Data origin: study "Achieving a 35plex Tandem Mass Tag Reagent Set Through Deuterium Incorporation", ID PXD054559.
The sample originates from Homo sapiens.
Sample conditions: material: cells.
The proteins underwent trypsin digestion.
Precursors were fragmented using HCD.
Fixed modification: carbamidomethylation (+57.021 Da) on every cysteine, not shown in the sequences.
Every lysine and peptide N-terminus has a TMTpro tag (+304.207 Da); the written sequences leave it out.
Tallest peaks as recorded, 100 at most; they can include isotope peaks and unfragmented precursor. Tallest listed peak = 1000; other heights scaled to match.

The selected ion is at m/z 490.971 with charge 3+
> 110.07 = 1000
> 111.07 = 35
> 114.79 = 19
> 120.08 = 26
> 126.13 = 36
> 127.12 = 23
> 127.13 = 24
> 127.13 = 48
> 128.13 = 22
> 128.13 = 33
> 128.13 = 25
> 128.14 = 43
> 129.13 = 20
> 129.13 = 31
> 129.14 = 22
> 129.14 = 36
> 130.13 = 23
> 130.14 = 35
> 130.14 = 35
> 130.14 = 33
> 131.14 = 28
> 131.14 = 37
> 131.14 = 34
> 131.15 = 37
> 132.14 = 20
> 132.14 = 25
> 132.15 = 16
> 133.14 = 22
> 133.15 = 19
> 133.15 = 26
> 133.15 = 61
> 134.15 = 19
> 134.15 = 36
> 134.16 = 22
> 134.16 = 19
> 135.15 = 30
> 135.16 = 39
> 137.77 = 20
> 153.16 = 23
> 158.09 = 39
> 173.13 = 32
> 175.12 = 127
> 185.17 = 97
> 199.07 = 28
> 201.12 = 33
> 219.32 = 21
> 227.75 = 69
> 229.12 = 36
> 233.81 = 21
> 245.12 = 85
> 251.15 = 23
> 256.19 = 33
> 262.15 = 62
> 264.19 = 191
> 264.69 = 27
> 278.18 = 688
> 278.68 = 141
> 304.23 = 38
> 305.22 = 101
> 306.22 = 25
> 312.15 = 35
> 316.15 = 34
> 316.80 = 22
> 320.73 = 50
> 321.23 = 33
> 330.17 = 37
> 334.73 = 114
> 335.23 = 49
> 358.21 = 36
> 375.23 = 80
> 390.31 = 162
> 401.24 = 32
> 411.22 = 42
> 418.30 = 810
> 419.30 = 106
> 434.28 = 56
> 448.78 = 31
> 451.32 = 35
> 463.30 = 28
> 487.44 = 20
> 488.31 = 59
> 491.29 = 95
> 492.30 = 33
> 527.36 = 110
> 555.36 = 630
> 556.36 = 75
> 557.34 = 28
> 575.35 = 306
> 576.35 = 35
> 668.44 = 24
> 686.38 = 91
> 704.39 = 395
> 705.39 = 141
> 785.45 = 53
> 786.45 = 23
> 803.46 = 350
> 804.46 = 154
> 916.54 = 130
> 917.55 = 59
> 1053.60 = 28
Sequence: LHLVESLLSR (99%)
Formula: C60[13C]7H116N16[15N]2O18 | Monoisotopic mass: 1469.8891 Da | Bond coverage: 9 of 9 | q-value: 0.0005 | Residues the ladder does not order: none
Identified fragments:
ion	m/z
y1	175.12
y2	262.15
y3	375.23
y4	488.31
y5	575.35
y6	704.39
y7	803.46
y8	916.54
y9	1053.60
b1	418.30
b2	555.36
b2^2+	278.18
b3	668.44
b3^2+	334.73
b5^2+	448.78
y1-17	158.09
y2-17	245.12
y3-17	358.21
y5-18	557.34
y6-18	686.38
y7-18	785.45
a1	390.31
a2	527.36
int(SL-28)	173.13
int(SL)	201.12
int(VE)	229.12
int(HL)	251.15
int(ESL-18)	312.15
int(VES)	316.15
int(ESL)	330.17
int(SLLS)	401.24
immonium H	110.07
tag ion	305.22
tag reporter	126.13
tag reporter	127.12
tag reporter	127.13
tag reporter	127.13
tag reporter	128.13
tag reporter	128.13
tag reporter	128.13
tag reporter	128.14
tag reporter	129.13
tag reporter	129.13
tag reporter	129.14
tag reporter	129.14
tag reporter	130.13
tag reporter	130.14
tag reporter	130.14
tag reporter	130.14
tag reporter	131.14
tag reporter	131.14
tag reporter	131.14
tag reporter	131.15
tag reporter	132.14
tag reporter	132.14
tag reporter	132.15
tag reporter	133.14
tag reporter	133.15
tag reporter	133.15
tag reporter	133.15
tag reporter	134.15
tag reporter	134.15
tag reporter	134.16
tag reporter	134.16
tag reporter	135.15
tag reporter	135.16
immonium H iso1	111.07
b2^2+ iso1	278.68
tag ion iso1	306.22
b3^2+ iso1	335.23
b1 iso1	419.30
b2 iso1	556.36
y5 iso1	576.35
y6 iso1	705.39
y7-18 iso1	786.45
y7 iso1	804.46
y8 iso1	917.55